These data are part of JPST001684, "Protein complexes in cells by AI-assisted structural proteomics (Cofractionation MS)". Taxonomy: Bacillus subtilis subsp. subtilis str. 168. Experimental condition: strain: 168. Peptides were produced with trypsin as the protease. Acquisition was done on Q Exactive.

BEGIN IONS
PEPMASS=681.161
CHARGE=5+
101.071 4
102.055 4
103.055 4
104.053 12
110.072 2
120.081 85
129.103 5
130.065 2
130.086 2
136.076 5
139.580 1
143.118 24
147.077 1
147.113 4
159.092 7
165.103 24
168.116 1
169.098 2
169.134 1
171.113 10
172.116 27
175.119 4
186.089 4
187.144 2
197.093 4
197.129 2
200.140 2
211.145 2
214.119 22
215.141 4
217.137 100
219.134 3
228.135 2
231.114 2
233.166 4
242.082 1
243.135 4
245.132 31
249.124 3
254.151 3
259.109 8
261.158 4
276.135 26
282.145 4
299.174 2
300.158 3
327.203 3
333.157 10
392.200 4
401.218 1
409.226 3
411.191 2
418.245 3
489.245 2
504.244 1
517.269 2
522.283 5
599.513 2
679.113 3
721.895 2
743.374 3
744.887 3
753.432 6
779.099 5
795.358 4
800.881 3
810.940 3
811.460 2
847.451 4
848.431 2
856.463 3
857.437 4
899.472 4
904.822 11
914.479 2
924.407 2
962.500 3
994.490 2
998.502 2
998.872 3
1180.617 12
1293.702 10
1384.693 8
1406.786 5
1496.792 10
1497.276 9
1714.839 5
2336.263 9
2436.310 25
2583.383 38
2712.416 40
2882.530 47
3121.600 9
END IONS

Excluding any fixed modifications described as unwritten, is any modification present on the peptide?
No, none to report.

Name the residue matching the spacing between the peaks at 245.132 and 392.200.
The gap is 147.068, which matches phenylalanine (F), residue mass 147.068.

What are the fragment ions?
Q immonium at 101.07, E immonium at 102.06, M immonium at 104.05, H immonium at 110.07, F immonium at 120.08, int GI-28 at 143.12, int GI at 171.11, y1 at 175.12, int QG at 186.09, int IE-28 at 215.14, a2 at 217.14, int FT-18 at 231.11, int IF-28 at 233.17, int IE at 243.14, b2 at 245.13, int FT at 249.12, int IF at 261.16, int FQ at 276.14, int GIE-18 at 282.15, int QGI at 299.17, int GIE at 300.16, int FQG at 333.16, b3 at 392.20, y4 at 489.25, y9^2 at 522.28, y13^2 at 753.43, y20^3 at 779.10, y14^2 at 810.94, b17^2 at 998.50, y10 at 1180.62, y11 at 1293.70, y12 at 1406.79, y26-18^2 at 1496.79, y26-17^2 at 1497.28, y21 at 2436.31, y22 at 2583.38, y23 at 2712.42, y25 at 2882.53

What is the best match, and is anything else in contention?
#1 MIFQGIEFTGERPFKDVLIHGLIRDEQGR [confident, 99%]